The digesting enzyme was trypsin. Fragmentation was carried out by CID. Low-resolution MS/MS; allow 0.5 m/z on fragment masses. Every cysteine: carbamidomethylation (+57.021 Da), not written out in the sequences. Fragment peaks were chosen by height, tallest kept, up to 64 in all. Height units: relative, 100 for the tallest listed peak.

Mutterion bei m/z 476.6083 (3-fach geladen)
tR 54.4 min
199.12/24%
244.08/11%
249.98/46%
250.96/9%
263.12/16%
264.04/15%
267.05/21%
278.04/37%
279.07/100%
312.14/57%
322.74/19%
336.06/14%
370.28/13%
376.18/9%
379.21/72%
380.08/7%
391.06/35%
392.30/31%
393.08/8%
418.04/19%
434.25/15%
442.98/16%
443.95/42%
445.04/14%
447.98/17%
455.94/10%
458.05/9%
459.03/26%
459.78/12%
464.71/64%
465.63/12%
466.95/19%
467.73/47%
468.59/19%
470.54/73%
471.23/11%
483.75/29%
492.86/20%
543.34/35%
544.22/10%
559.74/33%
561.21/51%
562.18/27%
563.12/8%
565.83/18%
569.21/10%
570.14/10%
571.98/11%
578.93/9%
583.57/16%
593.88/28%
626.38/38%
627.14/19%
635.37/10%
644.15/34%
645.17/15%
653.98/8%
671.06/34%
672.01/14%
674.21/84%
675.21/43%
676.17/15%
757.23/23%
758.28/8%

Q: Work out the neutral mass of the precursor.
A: With 1.00728 as the proton mass, (m/z − 1.00728) × 3 = 1426.803 Da.

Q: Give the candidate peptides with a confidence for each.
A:
- ASLENGVLTVTVPK	98%

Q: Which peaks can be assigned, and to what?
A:
443.95	y4
644.15	y6
757.23	y7
379.21	y7^2
578.93	y11^2
635.37	y12^2
571.98	b6
671.06	b7
336.06	b7^2
442.98	b9^2
492.86	b10^2
244.08	y2 or a3
543.34	b11^2 or y5
470.54	p-H2O^3
445.04	y4 iso1
645.17	y6 iso1
672.01	b7 iso1
758.28	y7 iso1

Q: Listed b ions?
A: b6, b7, b9 and b10.

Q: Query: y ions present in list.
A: y4, y6, y7, y11 and y12.

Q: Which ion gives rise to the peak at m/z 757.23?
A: You are looking at y7 at m/z 757.23, which corresponds to the last 7 residues (LTVTVPK), charge 1+.